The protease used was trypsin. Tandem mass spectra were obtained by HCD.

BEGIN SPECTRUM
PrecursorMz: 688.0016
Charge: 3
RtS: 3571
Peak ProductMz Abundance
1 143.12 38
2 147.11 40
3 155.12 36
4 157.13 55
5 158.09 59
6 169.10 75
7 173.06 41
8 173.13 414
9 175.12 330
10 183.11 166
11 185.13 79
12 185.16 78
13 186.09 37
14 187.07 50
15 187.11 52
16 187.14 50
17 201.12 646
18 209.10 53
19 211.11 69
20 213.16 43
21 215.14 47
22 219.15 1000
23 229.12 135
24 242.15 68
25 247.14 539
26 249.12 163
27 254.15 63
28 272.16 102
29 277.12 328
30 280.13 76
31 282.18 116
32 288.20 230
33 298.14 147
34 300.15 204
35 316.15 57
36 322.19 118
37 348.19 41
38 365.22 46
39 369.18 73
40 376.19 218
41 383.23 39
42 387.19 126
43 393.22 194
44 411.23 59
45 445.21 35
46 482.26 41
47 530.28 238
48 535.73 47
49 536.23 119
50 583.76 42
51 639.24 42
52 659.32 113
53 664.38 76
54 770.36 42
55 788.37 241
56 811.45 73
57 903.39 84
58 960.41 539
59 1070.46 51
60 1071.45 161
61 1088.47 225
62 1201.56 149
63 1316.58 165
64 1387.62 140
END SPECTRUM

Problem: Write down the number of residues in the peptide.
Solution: It has 18 residues.

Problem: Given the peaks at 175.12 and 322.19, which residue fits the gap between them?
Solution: The interval measures 147.07 and matches phenylalanine (F), residue mass 147.07.

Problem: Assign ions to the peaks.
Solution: LA-CO internal 157.13, y1-NH3+ 158.09, VS-H2O internal 169.10, GD internal 173.06, SL-CO internal 173.13, y1+ 175.12, SL-H2O internal 183.11, LA internal 185.13, AD internal 187.07, VS internal 187.11, SL internal 201.12, HA internal 209.10, EV-H2O internal 211.11, a2+ 219.15, EV internal 229.12, LQ internal 242.15, b2+ 247.14, FE-CO internal 249.12, SLA-H2O internal 254.15, SLA internal 272.16, FE internal 277.12, EVS-H2O internal 298.14, LAD internal 300.15, EVS internal 316.15, y2+ 322.19, a3+ 348.19, b3+ 376.19, SLAD internal 387.19, y3+ 393.22, y4+ 530.28, y9-H2O++ 535.73, y9-NH3++ 536.23, y5+ 659.32, y6-H2O+ 770.36, y6+ 788.37, y7+ 903.39, y8+ 960.41, y9-H2O+ 1070.46, y9-NH3+ 1071.45, y9+ 1088.47, y10+ 1201.56, y11+ 1316.58, y12+ 1387.62

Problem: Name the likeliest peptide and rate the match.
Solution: VFEVSLADLQGDEEHAFR [almost certain]